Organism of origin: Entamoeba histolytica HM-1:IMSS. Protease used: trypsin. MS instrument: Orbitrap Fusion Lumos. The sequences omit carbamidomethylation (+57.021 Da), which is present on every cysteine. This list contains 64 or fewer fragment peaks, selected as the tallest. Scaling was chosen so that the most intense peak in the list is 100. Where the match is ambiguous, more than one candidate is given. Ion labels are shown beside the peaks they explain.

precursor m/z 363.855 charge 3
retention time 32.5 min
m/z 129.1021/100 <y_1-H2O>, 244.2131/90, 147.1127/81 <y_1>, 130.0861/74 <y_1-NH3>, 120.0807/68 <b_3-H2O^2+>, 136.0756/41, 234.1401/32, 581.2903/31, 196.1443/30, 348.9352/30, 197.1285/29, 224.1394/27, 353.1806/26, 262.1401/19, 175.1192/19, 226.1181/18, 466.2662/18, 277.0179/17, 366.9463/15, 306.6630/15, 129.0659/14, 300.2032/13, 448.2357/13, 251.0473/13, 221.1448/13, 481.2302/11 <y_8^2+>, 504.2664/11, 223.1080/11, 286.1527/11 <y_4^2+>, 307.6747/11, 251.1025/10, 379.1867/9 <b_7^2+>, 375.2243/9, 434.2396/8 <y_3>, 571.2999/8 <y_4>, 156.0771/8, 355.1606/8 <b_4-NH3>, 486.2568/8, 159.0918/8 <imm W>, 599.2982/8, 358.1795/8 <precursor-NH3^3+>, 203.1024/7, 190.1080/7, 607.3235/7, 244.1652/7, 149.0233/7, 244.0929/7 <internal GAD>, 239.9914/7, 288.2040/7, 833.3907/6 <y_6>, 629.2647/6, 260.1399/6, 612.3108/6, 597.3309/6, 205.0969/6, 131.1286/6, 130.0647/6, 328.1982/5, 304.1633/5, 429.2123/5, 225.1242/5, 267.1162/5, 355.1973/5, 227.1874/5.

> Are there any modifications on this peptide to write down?
No modification to report.

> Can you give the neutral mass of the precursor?
1088.543 Da, calculated as (m/z − 1.00728) × 3.

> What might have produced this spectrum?
#1 KGADFHTWK, confident, 99%

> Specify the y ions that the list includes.
y1, y3, y4, y6 and y8.